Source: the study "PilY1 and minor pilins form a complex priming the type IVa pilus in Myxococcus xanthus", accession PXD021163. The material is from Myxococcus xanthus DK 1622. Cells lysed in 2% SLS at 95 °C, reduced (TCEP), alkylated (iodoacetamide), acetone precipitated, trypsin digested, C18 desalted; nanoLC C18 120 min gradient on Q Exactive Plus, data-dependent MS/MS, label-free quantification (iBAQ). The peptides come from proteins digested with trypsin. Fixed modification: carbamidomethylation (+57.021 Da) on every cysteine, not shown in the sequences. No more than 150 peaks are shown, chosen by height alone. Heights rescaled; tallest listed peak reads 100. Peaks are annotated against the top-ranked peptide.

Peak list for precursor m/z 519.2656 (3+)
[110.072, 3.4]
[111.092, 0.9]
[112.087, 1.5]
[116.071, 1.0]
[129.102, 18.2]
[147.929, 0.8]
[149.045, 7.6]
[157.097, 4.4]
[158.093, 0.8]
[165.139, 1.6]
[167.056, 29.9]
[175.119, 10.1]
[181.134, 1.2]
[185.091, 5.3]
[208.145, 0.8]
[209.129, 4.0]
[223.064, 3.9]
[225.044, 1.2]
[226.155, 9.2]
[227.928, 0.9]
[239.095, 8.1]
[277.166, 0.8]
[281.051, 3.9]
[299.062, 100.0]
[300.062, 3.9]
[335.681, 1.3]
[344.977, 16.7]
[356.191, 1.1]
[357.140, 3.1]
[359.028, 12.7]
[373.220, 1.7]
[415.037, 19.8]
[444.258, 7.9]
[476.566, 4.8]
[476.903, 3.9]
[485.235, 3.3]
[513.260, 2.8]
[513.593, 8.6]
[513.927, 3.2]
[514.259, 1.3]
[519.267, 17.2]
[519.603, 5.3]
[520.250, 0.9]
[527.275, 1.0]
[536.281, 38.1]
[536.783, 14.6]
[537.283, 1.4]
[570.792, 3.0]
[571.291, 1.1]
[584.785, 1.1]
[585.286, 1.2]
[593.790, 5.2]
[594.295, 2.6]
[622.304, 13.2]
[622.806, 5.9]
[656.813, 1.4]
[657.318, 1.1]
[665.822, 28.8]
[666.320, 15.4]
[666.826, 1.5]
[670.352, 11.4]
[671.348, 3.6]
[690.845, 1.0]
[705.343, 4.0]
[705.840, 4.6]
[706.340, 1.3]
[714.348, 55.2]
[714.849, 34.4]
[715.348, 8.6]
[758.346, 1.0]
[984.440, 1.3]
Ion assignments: 175.12 y1 +R | 373.22 y3 +PT | 444.26 y4 +A | 670.35 y6 +PE | 335.68 y6 2+ | 536.28 y10 2+ | 593.79 y11 2+ +N[Deamidated] | 622.30 y12 2+ +G | 665.82 y13 2+ +S | 714.35 y14 2+ +P | 476.57 y14 3+ | 226.16 b2 +KP | 157.10 b3 2+ +S | 485.24 b5 +GN[Deamidated] | 158.09 y1-NH3 | 356.19 y3-NH3 | 527.28 y10-H2O 2+ | 584.79 y11-H2O 2+ | 585.29 y11-NH3 2+ | 656.81 y13-H2O 2+ | 705.34 y14-H2O 2+ | 705.84 y14-NH3 2+ | 208.15 b2-H2O | 209.13 b2-NH3 | 513.26 p-H2O 3+ | 513.59 p-NH3 3+ | 519.27 p 3+ | 185.09 internal PS | 357.14 internal PSGN[Deamidated] | 112.09 Imm-R-NH3 | 476.90 y14 3+ M+1 | 513.93 p-NH3 3+ M+1 | 514.26 p-NH3 3+ M+2 | 519.60 p 3+ M+1 | 536.78 y10 2+ M+1 | 537.28 y10 2+ M+2 | 594.30 y11 2+ M+1 | 622.81 y12 2+ M+1 | 657.32 y13-H2O 2+ M+1 | 666.32 y13 2+ M+1 | 666.83 y13 2+ M+2 | 706.34 y14-NH3 2+ M+1 | 714.85 y14 2+ M+1 | 715.35 y14 2+ M+2
Suggested sequence: KPSGN[Deamidated]GTSRPEAPTR
Conf.: 0.99
PTMs: deamidation on N5 | Molecular formula: C63H106N22O24 | Calculated monoisotopic mass: 1554.7750 Da | Explained intensity: 59% | Backbone bonds with an ion: 9 of 14 | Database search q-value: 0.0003 | Measured neutral mass: 1554.775 Da | Residues the ladder does not order: G6-R9, P10-E11, P13-T14